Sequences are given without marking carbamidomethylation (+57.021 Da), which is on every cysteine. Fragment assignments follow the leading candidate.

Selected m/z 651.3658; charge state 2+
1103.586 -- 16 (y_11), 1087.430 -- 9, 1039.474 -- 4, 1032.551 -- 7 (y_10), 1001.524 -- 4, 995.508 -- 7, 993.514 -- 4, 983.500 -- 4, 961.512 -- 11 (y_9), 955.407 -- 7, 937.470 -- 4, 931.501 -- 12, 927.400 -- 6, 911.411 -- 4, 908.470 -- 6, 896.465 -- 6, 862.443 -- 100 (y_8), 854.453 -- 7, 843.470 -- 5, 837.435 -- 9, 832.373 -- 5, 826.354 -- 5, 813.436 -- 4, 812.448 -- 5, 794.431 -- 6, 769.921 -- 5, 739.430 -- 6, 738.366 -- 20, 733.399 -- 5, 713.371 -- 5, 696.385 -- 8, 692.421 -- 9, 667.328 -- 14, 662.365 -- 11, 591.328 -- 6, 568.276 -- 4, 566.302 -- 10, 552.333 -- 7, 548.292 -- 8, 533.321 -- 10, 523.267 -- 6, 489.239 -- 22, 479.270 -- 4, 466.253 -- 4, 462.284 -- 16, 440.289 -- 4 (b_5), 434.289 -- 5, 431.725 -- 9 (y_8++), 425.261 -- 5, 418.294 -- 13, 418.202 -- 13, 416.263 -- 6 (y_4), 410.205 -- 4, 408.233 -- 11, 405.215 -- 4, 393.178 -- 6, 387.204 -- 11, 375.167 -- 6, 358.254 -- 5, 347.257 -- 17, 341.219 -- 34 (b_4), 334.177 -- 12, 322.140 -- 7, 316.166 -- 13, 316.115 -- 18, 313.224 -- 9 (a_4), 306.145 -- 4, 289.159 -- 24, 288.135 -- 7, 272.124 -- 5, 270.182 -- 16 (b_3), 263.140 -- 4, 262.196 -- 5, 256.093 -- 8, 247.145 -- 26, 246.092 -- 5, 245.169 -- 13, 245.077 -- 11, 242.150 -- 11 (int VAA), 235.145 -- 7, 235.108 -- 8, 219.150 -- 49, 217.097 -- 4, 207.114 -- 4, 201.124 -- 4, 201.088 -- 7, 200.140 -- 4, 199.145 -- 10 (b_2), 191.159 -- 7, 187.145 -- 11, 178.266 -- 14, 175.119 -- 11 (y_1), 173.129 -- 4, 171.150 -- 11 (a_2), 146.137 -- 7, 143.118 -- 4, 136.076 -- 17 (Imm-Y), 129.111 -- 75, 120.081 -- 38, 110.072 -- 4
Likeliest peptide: VVAAVPYADALGR (99%)
PTMs: none
Chemical formula: C59H96N16O17
Theoretical neutral mass: 1300.7139 Da
Precursor error: +2.4 ppm
Bonds covered: 6 of 12
From protein: Hypothetical conserved protein (RHE_CH00765, Q2KC57)
Organism: Rhizobium etli
Precursor neutral mass: 1300.717 Da

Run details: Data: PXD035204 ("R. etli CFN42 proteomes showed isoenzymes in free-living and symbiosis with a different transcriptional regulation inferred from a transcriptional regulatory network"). Material from Rhizobium etli CFN 42 was analysed. Recorded for this sample: strain: CFN42; material: free-living cells; setting: free-living culture; time: 6 h growth; medium: minimal medium with ammonium chloride and succinate. Peptides were produced with trypsin as the protease. The peptide ions were fragmented by HCD; the mass spectrometer was LTQ.